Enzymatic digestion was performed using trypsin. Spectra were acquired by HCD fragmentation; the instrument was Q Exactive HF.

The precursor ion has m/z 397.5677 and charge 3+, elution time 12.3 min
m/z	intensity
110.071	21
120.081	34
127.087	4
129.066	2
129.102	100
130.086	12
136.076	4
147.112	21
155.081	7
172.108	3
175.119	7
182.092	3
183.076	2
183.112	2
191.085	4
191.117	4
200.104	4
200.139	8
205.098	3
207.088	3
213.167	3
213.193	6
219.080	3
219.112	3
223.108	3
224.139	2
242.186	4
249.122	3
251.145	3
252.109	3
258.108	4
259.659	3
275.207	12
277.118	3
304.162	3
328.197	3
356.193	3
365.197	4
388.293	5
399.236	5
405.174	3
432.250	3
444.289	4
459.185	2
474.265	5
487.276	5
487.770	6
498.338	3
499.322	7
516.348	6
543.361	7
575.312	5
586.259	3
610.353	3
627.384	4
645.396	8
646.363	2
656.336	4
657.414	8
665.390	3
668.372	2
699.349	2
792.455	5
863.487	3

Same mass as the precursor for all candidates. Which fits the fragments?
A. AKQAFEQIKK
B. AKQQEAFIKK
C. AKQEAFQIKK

A
Match counts for b and y ions: 11 for A, 8 for B and 8 for C.

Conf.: high, 99%
Peak annotations:
| m/z | ion |
|---|---|
| 120.081 | imm. F |
| 129.102 | y1-H2O |
| 130.086 | y1-NH3 |
| 147.112 | y1 |
| 183.112 | b2-NH3 |
| 191.117 | b4-H2O++ |
| 200.139 | b2 |
| 275.207 | y2 |
| 328.197 | b3 |
| 388.293 | y3 |
| 399.236 | b4 |
| 405.174 | internal FEQ |
| 432.250 | y7++ |
| 487.276 | y8-H2O++ |
| 487.770 | y8-NH3++ |
| 498.338 | y4-H2O |
| 499.322 | y4-NH3 |
| 516.348 | y4 |
| 627.384 | y5-H2O |
| 645.396 | y5 |
| 792.455 | y6 |
| 863.487 | y7 |